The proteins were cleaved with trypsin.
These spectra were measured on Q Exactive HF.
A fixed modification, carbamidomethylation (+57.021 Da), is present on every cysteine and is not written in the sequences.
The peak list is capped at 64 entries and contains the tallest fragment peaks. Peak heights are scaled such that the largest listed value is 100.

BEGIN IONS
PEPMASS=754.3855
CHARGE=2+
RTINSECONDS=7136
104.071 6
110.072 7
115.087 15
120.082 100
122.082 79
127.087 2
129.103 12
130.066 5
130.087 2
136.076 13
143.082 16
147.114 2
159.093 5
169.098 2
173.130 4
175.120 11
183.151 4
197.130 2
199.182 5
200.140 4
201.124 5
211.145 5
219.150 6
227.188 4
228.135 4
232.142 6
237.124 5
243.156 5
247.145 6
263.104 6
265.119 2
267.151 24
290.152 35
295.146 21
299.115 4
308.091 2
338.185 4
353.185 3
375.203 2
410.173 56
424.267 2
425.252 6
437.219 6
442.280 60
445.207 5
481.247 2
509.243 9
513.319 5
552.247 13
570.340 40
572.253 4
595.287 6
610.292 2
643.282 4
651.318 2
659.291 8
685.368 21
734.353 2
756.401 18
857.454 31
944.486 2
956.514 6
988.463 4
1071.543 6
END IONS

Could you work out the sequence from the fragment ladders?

Since the precursor at m/z 754.3855 has charge 2+, its neutral mass is 1506.756 Da.

With water plus a proton (19.018) as the starting point, the y ladder from the C-terminus reads:
y1 175.120: +156.102 = R
y2 232.142: +57.022 = G
y4 442.280: +210.138 = a gap, perhaps L/I + P
y5 513.319: +71.039 = A
y6 570.340: +57.021 = G
y7 685.368: +115.028 = D
y8 756.401: +71.033 = A
y9 857.454: +101.053 = T
y10 956.514: +99.060 = V
y11 1071.543: +115.029 = D
Gap between the last y ion and the whole peptide (MH+): 436.22 = a stretch of undetermined residues

b-ion series, N-terminus onward, starting at 1.007 (a proton):
b? 143.082: +142.075 = a mass that would fit A + A
b? 290.152: +147.070 = F
b? 437.219: +147.067 = F
b? 552.247: +115.028 = D
b? 651.318: +99.071 = V

Putting the steps together: <gap 142.075>FFDVTADGA<gap 210.138>GR. This is not a full sequence.

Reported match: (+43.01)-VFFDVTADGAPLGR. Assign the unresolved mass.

142.075: (+43.01)-V, 142.074 by calculation
210.138: PL, 210.137 by calculation
The whole peptide comes to 1506.747 Da, against 1506.756 measured.

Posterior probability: 90%
Assignments: 175.120 is y1, 232.142 is y2, 442.280 is y4, 513.319 is y5, 570.340 is y6, 685.368 is y7, 756.401 is y8, 857.454 is y9, 956.514 is y10, 1071.543 is y11, 143.082 is b1, 290.152 is b2, 437.219 is b3, 552.247 is b4, 651.318 is b5, 424.267 is y4-H2O, 425.252 is y4-NH3, 734.353 is b6-H2O, 115.087 is a1, 169.098 is internal AP, 173.130 is internal VT-CO, 183.151 is internal PL-CO, 201.124 is internal VT, 211.145 is internal PL, 263.104 is internal FD, 267.151 is internal FF-CO, 295.146 is internal FF, 410.173 is internal FFD, 509.243 is internal FFDV, 120.082 is immonium F